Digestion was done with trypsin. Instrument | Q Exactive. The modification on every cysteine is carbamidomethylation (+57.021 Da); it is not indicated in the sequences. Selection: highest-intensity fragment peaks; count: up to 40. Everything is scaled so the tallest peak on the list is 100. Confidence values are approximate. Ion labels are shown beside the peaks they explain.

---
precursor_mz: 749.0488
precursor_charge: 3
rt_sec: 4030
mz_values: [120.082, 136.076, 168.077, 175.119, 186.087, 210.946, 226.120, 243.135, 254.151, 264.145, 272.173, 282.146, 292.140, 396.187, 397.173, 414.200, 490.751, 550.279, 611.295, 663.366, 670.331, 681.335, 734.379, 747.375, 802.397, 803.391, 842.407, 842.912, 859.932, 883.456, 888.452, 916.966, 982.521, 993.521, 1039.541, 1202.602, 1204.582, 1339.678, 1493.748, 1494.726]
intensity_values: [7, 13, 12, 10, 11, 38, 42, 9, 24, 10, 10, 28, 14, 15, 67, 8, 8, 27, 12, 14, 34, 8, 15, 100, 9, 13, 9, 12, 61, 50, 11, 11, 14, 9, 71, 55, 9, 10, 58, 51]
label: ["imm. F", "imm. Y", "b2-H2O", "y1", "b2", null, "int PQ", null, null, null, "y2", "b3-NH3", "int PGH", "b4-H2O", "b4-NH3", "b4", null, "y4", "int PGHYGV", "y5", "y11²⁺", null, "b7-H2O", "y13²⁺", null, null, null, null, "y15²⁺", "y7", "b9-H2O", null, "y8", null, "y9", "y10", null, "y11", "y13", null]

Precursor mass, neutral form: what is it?
The value is 2244.125 Da, the product of (m/z − 1.00728) and 3.

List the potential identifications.
QGIDLPQPGHYGVGYIFMPR - 99%